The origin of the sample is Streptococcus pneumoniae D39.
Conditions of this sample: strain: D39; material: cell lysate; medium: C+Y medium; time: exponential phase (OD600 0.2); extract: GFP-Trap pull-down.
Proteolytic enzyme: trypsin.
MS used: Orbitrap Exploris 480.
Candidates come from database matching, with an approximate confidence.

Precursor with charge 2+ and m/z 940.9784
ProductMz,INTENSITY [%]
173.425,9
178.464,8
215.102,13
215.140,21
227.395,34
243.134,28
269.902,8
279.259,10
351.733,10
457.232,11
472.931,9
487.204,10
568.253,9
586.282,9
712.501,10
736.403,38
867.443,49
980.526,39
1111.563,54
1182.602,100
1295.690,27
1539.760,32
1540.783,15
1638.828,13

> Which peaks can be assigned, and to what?
y6 (736.403) | y7 (867.443) | y8 (980.526) | y9 (1111.563) | y10 (1182.602) | y11 (1295.690) | y13 (1539.760) | y14 (1638.828) | b2 (243.134) | b4 (457.232) | b5 (586.282) | a2 (215.140) | int. VD (215.102)

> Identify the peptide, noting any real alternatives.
{"ELVDEIAMLMGYEVLR": "very strong, 99%"}

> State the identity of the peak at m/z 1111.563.
At m/z 1111.563 the ion is y9, which denotes the last 9 residues (MLMGYEVLR), charge 1+.

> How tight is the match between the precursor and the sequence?
m/z (calc) = 940.9785; error = -0.1 ppm.

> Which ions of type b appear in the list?
b2, b4 and b5.

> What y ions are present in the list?
y6, y7, y8, y9, y10, y11, y13 and y14.